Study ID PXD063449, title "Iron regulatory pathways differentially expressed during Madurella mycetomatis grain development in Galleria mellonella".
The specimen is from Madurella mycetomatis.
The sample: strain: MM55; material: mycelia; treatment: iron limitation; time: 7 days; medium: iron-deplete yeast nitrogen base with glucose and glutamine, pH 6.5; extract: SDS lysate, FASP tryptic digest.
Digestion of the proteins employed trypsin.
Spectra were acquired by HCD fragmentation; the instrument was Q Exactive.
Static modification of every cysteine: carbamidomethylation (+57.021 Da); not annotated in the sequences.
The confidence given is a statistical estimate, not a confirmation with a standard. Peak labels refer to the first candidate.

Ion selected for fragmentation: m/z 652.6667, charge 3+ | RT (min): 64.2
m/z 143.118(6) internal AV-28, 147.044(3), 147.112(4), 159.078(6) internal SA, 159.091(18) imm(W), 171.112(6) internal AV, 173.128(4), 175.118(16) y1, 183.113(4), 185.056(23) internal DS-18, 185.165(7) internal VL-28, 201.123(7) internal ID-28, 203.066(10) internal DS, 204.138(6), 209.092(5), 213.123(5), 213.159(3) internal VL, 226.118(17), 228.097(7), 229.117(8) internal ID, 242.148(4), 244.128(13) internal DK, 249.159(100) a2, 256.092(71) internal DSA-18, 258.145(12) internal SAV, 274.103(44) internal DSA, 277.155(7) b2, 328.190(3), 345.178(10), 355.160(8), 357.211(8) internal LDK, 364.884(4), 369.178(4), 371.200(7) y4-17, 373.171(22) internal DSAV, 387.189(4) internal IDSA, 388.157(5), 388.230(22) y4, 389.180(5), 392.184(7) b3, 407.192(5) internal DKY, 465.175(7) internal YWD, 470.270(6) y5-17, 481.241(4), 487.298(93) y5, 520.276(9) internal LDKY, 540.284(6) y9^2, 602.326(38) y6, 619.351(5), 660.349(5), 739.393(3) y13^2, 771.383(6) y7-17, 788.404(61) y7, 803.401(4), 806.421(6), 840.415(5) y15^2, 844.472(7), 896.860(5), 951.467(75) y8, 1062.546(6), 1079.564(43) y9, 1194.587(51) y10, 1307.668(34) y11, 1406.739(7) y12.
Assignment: YIDSAVLDKYWDVGGVR
Confidence in the match: 0.99
Runners-up: n/a
From protein: Xaa-Pro aminopeptidase (MMYC01_207440, A0A175VWL8); Position in protein: 411-427; Taxon: Madurella mycetomatis; Observed mass: 1954.978 Da; Order not shown by the fragments: Y1-I2, G14-V16